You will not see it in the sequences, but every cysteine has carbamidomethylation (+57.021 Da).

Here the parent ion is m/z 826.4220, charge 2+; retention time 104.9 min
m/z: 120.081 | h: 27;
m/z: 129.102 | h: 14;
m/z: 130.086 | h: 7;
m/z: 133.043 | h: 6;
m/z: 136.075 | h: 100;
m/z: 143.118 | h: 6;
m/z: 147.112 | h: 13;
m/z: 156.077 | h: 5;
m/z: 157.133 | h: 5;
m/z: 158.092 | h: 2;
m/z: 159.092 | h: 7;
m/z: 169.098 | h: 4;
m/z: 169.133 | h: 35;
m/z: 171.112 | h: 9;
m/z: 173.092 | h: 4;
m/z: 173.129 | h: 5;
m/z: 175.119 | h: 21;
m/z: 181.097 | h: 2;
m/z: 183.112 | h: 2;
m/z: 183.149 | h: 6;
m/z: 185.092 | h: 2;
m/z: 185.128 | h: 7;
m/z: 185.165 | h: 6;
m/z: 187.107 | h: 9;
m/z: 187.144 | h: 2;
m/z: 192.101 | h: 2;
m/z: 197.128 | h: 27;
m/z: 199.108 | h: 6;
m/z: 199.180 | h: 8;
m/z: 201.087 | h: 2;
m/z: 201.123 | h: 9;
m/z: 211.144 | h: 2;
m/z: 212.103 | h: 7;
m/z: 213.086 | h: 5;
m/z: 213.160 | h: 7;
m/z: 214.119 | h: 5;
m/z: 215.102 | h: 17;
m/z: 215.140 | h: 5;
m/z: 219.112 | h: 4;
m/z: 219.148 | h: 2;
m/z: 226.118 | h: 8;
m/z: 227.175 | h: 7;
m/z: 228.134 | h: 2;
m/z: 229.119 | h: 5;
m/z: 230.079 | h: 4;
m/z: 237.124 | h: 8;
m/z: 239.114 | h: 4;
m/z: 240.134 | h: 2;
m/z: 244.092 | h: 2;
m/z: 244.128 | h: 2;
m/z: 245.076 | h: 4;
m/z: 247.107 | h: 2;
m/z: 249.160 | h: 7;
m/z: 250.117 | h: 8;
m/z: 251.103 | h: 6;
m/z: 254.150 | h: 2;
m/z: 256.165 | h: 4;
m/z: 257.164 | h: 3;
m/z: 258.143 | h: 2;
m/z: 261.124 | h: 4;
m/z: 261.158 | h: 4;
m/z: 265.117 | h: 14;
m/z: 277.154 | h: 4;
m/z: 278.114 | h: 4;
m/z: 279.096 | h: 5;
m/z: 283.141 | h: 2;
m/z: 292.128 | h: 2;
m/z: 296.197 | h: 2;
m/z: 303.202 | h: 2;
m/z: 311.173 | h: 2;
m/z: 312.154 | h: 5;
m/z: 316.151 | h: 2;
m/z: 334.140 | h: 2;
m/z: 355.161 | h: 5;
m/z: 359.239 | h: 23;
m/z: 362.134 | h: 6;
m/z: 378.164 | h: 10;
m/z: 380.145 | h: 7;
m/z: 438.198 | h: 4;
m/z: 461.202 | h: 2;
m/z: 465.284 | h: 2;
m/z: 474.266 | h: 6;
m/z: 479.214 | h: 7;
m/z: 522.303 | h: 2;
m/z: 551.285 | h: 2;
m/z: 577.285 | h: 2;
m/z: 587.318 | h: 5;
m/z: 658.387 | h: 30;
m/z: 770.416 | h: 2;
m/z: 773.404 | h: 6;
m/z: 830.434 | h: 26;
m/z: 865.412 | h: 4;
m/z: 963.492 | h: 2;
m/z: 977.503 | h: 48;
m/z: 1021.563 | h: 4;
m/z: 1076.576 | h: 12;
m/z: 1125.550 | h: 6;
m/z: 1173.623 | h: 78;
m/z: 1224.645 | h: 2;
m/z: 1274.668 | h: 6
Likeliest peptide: VDYTPVFGDAIDLAR (prob. 0.99)
Modified residues: none
Monoisotopic mass: 1650.8253 Da
Precursor error: +2.5 ppm
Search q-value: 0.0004
Observed mass: 1650.829 Da
Order not shown by the fragments: V1-D2, G8-D9, A10-I11, L13-A14
Assignments:
136.075,imm Y
1173.623,y11
977.503,y9
169.133,internal PV-CO
658.387,y6
197.128,internal PV
120.081,imm F
830.434,y8
359.239,y3
175.119,y1
215.102,b2
265.117,internal YT
1076.576,y10
378.164,b3
187.107,a2
171.112,internal TP-CO
201.123,internal ID-CO
237.124,internal YT-CO
185.128,internal AI
479.214,b4
380.145,internal DYT
1274.668,y12
362.134,internal DYT-H2O
474.266,y4
251.103,internal DY-CO
199.108,internal TP
279.096,internal DY
229.119,internal ID
587.318,y11(2+)
157.133,internal AI-CO
158.092,y1-NH3
247.107,internal YT-H2O
181.097,internal TP-H2O
244.092,internal GDA
461.202,b4-H2O

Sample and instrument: Conditions of this sample: organism: human gut metagenome; material: feces. The proteins underwent trypsin digestion. The experiment used Q Exactive HF as its mass spectrometer.